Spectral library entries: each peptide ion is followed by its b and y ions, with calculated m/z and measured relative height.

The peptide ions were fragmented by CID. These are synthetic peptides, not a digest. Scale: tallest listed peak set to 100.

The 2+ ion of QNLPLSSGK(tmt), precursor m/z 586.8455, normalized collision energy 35
243.109 16 b2
356.193 40 b3
376.276 35 y1
409.253 59 y6^2
433.297 33 y2
453.246 2 b4
465.795 16 y7^2
520.329 30 y3
522.816 6 y8^2
566.330 22 b5
607.361 35 y4
653.362 5 b6
720.445 5 y5
740.394 6 b7
797.415 6 b8
817.498 100 y6
930.582 8 y7
1044.625 2 y8

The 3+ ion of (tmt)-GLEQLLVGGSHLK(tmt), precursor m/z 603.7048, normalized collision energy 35
313.713 37 y3^2
357.229 10 y4^2
376.276 93 y1
400.276 4 b2
414.250 60 y6^2
463.785 42 y7^2
489.360 87 y2
520.327 17 y8^2
529.318 10 b3
576.869 4 y9^2
626.419 36 y3
640.898 2 y10^2
657.377 50 b4
660.877 42 b11^2
713.451 10 y4
717.419 50 b12^2
770.472 90 y5
827.494 100 y6
883.545 54 b6
926.562 25 y7
982.613 28 b7
1039.635 15 b8
1096.656 7 b9
1183.688 15 b10

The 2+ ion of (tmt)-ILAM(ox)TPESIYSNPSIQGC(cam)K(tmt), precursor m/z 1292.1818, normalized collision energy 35
376.276 8 y1
456.338 19 b2
527.375 27 b3
536.306 4 y2
593.328 27 y3
610.319 15 y9^2
674.411 15 b4
721.386 31 y4
775.459 27 b5
834.471 8 y5
904.956 4 y14^2
921.503 8 y6
1001.554 15 b7
1018.555 100 y7
1088.586 12 b8
1132.598 23 y8
1201.670 19 b9
1219.630 31 y9
1364.733 15 b10
1382.694 46 y10
1451.765 8 b11
1495.778 12 y11
1565.808 38 b12
1582.810 19 y12
1808.905 58 y14
1862.977 8 b15
1909.953 15 y15
1991.036 8 b16

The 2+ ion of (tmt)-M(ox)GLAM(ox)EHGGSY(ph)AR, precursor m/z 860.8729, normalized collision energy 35
345.634 3 y6^2
377.206 19 b1
434.227 5 b2
478.685 3 y8^2
489.186 11 y3
516.246 3 b7^2
547.311 23 b3
552.202 2 y9^2
576.218 8 y4
616.784 5 b10^2
618.348 26 b4
633.239 27 y5
644.263 3 y11^2
672.774 8 y12^2
690.261 57 y6
738.299 12 b11^2
765.384 43 b5
773.817 21 b12^2
827.320 100 y7
894.426 40 b6
956.362 13 y8
1031.485 27 b7
1088.507 11 b8
1103.398 17 y9
1145.528 4 b9
1174.435 29 y10
1232.560 3 b10
1287.519 7 y11
1344.540 15 y12
1475.590 3 b11
1546.627 16 b12

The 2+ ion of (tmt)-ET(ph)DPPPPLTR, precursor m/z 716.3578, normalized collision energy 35
359.213 2 b1
540.227 5 b2
583.356 1 y5
655.254 61 b3
680.409 2 y6
777.462 100 y7
892.489 7 y8

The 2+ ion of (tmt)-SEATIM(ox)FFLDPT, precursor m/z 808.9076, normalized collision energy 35
317.202 1 b1
332.145 23 y3
445.229 4 y4
446.245 5 b2
517.282 7 b3
592.298 14 y5
618.330 6 b4
731.414 31 b5
739.366 17 y6
878.449 21 b6
886.401 17 y7
999.486 3 y8
1025.517 28 b7
1100.533 3 y9
1171.570 2 y10
1172.586 15 b8
1285.670 43 b9
1400.697 100 b10

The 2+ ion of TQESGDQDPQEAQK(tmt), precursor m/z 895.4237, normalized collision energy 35
359.156 3 b3
376.276 19 y1
446.188 2 b4
503.210 6 b5
504.334 19 y2
575.371 25 y3
618.237 8 b6
672.833 2 y10^2
704.414 11 y4
716.349 9 y11^2
746.295 7 b7
780.871 21 y12^2
832.473 3 y5
844.900 3 y13^2
861.322 48 b8
929.525 100 y6
1044.552 29 y7
1086.433 4 b10
1172.611 15 y8
1215.476 10 b11
1286.513 10 b12
1287.638 9 y9
1344.659 7 y10
1414.572 14 b13
1431.691 10 y11
1560.734 3 y12

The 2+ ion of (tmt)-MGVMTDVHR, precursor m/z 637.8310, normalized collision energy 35
312.178 2 y2
361.211 8 b1
411.246 70 y3
418.232 6 b2
517.301 12 b3
526.273 2 y4
550.775 5 b8^2
627.321 4 y5
648.341 5 b4
749.389 3 b5
758.361 10 y6
857.430 2 y7
864.416 100 b6
914.451 16 y8
963.484 17 b7
1100.543 17 b8

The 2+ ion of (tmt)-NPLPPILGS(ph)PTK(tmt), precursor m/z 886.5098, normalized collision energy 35
344.213 27 b1
376.276 85 y1
441.266 20 b2
456.244 10 y6^2
477.323 12 y2
512.786 5 y7^2
554.350 90 b3
561.312 8 y8^2
574.376 100 y3
609.838 10 y9^2
651.403 50 b4
666.380 7 y10^2
714.907 13 y11^2
741.375 17 y4
748.456 15 b5
798.396 15 y5
861.540 52 b6
911.480 12 y6
974.624 15 b7
1024.564 27 y7
1031.645 8 b8
1121.617 52 y8
1198.643 7 b9
1218.670 53 y9
1331.754 13 y10
1396.744 10 b11
1428.807 20 y11

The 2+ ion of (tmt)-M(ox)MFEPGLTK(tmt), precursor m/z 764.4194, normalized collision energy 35
376.276 16 y1
377.206 10 b1
477.323 9 y2
508.246 6 b2
590.407 4 y3
647.429 6 y4
655.315 14 b3
744.482 100 y5
784.357 46 b4
873.524 14 y6
938.431 2 b6
1020.593 16 y7
1051.515 7 b7
1151.633 16 y8
1152.563 14 b8